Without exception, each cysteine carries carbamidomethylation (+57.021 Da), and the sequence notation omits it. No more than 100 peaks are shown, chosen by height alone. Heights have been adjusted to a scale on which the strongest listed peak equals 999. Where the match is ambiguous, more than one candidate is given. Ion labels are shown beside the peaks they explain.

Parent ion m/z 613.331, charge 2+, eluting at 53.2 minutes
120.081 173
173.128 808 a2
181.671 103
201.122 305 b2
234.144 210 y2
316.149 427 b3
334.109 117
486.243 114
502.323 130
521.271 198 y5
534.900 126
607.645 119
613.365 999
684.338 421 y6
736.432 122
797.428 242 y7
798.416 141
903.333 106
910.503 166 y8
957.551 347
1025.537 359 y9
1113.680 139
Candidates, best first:
1. SLDLLYGMVSK, high, 99%
Modifications: none
Monoisotopic mass: 1224.6424 Da
Bonds covered: 6 of 10
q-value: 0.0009
Protein match: AP-3 complex subunit delta (apd-3, O16637)
Position in protein: 359-369
Precursor neutral mass: 1224.647 Da

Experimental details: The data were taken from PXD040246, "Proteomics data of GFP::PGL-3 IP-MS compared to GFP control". Source species: Caenorhabditis elegans. Recorded for this sample: material: embryos; treatment: heat stress (26 °C); extract: GFP-Trap immunoprecipitation. The proteins had been digested by trypsin. Setup: Orbitrap Exploris 480, HCD.